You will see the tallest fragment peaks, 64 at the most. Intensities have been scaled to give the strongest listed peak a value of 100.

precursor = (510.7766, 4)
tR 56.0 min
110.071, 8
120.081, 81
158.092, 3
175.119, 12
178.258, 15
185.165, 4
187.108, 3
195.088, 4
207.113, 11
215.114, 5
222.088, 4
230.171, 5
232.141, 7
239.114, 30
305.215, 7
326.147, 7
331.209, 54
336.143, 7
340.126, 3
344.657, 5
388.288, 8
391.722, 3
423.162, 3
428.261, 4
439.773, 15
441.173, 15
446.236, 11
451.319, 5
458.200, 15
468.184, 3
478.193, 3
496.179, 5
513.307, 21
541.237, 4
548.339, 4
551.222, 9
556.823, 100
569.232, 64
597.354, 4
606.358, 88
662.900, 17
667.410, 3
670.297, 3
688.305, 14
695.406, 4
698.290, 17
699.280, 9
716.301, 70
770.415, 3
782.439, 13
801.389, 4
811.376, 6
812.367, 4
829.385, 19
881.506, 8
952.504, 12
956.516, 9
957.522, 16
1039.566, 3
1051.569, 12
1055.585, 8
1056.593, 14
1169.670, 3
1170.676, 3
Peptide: THSDQFLVSFK(tmtpro)DVGR (99%)
Modified residues: a TMTpro tag on K11; Formula: C85[13C]7H143N23[15N]2O27; Calculated mass: 2039.0761 Da; Precursor error: +0.6 ppm; Explained intensity: 79%; Bond coverage: 13 of 14; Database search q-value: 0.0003; Protein's organism: Mus musculus
Assignments:
110.07 → H immonium
120.08 → F immonium
158.09 → y1-17
175.12 → y1
187.11 → internal VS
215.11 → y2-17
232.14 → y2
239.11 → b2
305.22 → tag ion
326.15 → b3
331.21 → y3
340.13 → internal HSD
423.16 → b4-18
439.77 → y5^2+
441.17 → b4
446.24 → y4
468.18 → internal HSDQ
478.19 → internal SDQF
513.31 → y6^2+
541.24 → a5
548.34 → internal K(tmtpro)D
551.22 → b5-18
556.82 → y7^2+
569.23 → b5
597.35 → y8-18^2+
606.36 → y8^2+
662.90 → y9^2+
667.41 → internal SFK(tmtpro)
688.31 → a6
695.41 → internal FK(tmtpro)D
698.29 → b6-18
699.28 → b6-17
716.30 → b6
782.44 → internal SFK(tmtpro)D
801.39 → a7
811.38 → b7-18
829.39 → b7

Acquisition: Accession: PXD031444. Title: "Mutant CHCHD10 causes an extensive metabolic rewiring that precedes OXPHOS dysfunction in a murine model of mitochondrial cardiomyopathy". The sample comes from Mus musculus. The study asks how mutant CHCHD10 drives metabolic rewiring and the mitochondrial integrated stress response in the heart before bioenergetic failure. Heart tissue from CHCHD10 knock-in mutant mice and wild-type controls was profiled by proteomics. Experimental condition: material: heart. enzyme=trypsin. Data were collected with HCD fragmentation on Orbitrap Fusion Lumos.